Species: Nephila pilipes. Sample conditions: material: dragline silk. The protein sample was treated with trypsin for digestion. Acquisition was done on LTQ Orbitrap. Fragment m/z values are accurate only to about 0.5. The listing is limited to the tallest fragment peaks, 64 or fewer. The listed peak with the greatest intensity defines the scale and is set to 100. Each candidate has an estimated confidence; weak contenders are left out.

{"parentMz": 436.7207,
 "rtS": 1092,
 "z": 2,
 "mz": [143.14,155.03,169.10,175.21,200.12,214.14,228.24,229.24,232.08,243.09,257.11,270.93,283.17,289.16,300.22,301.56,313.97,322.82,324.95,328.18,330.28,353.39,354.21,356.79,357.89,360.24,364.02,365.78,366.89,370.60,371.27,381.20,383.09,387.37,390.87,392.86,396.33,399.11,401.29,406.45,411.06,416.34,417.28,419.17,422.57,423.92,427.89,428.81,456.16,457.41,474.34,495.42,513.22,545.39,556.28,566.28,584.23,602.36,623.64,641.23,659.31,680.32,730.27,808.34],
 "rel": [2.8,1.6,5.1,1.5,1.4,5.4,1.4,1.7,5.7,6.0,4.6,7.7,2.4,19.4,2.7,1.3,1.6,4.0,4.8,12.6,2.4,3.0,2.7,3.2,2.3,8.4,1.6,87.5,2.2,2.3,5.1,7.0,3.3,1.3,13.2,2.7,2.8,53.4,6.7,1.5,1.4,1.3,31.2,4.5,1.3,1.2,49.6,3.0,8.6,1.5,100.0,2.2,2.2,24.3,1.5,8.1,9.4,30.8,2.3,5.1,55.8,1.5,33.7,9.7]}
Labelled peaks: 232.08: y2, 289.16: y3, 360.24: y4, 417.28: y5, 474.34: y6, 545.39: y7, 602.36: y8, 659.31: y9, 330.28: y9(2+), 730.27: y10, 365.78: y10(2+), 401.29: y11(2+), 143.14: b2, 328.18: b5, 456.16: b7, 513.22: b8, 584.23: b9, 381.20: b6-H2O, 566.28: b9-H2O, 243.09: a4, 300.22: a5, 399.11: b6 or y5-H2O, 427.89: precursor-H2O(2+)
First choice: AAAGGAGGAGGR (0.99)
Elemental formula: C33H57N15O13
Intensity explained: 82%
Bonds covered: 10 of 11
From protein: Major ampullate spidroin 3C variant 1 (MaSp3C1, A0A8X6USJ2)
Specificity: one end was not made by the enzyme